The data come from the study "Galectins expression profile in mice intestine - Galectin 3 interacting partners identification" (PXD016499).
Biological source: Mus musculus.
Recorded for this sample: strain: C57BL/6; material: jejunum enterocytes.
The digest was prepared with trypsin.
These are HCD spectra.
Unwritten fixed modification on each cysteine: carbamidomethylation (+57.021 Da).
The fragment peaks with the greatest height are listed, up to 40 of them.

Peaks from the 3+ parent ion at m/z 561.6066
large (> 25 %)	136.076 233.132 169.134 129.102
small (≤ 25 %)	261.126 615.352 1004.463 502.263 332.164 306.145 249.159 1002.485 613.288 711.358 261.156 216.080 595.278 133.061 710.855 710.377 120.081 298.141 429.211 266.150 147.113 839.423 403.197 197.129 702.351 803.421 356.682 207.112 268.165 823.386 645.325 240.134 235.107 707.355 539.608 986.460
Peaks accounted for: nothing assigned
ID: unassigned
Precursor neutral mass: 1681.798 Da